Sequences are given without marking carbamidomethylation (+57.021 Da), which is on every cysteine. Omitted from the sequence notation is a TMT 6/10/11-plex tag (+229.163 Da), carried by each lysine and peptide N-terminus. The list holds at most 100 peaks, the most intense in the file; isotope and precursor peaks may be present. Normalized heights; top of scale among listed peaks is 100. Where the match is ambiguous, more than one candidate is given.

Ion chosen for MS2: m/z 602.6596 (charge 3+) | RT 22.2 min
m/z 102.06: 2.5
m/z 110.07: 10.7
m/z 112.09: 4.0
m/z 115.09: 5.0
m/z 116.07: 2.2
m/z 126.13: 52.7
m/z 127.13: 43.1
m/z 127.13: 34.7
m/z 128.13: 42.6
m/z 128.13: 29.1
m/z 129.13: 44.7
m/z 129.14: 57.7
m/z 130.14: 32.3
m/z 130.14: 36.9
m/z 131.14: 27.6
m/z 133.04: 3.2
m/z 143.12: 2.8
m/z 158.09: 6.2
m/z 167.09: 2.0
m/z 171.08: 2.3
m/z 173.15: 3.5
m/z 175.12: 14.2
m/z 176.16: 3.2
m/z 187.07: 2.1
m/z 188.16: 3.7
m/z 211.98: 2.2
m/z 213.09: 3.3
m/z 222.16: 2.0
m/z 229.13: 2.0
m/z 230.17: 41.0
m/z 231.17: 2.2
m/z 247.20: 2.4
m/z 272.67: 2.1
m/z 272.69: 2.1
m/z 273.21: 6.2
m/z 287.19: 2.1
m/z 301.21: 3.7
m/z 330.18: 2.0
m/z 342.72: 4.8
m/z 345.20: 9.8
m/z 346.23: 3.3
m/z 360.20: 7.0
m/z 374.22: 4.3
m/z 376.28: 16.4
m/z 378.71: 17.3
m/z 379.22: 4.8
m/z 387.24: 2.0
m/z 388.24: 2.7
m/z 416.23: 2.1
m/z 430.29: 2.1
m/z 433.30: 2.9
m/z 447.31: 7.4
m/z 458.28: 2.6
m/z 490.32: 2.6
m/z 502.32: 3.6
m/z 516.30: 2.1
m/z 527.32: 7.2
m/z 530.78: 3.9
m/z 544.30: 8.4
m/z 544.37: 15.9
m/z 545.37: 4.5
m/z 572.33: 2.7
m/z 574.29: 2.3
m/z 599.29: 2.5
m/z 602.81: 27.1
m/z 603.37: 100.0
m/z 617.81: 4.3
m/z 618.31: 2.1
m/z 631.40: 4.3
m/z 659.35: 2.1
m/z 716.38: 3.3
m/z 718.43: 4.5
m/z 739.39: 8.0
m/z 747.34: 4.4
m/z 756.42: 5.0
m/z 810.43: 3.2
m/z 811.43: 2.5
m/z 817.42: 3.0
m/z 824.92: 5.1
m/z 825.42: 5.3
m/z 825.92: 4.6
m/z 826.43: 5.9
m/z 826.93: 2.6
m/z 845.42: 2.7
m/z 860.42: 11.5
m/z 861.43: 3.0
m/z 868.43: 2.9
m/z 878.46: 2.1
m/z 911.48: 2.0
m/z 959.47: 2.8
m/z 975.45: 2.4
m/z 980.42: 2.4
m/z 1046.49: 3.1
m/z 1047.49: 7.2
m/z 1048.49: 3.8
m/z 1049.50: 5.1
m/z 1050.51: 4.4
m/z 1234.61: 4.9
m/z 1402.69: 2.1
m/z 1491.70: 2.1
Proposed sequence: ASRPDATCSSPAK, 0.99
Elemental formula: C69[13C]8H130N20[15N]2O25S
Cleavages seen: 10 of 12
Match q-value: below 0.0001
Source protein: Chondroadherin (Chad, O55226)
Observed mass: 1804.957 Da
Residues the ladder does not order: P4-D5, A6-T7
Fragment assignments:
376.28 → y1+
447.31 → y2+
544.37 → y3+
272.69 → y3++
631.40 → y4+
718.43 → y5+
878.46 → y6+
301.21 → b1+
388.24 → b2+
272.67 → b3++
756.42 → b5+
378.71 → b5++
430.29 → y2-NH3+
574.29 → y9-H2O++
527.32 → b3-NH3+
739.39 → b5-NH3+
810.43 → b6-NH3+
911.48 → b7-NH3+
273.21 → a1+
112.09 → imm. R-NH3
133.04 → imm. C(cam)
230.17 → intact tag
126.13 → reporter ion
127.13 → reporter ion
127.13 → reporter ion
128.13 → reporter ion
128.13 → reporter ion
129.13 → reporter ion
129.14 → reporter ion
130.14 → reporter ion
130.14 → reporter ion
131.14 → reporter ion
231.17 → intact tag isotope
379.22 → b5++ isotope
545.37 → y3+ isotope

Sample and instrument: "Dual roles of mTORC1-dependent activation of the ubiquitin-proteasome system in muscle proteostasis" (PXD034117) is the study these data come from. Organism(s): Mus musculus. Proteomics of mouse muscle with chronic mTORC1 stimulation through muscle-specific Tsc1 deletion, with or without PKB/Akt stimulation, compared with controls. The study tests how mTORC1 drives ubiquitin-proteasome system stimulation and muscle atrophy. Sample conditions: material: skeletal muscle. Cleavage enzyme: trypsin. Source instrument: Q Exactive HF.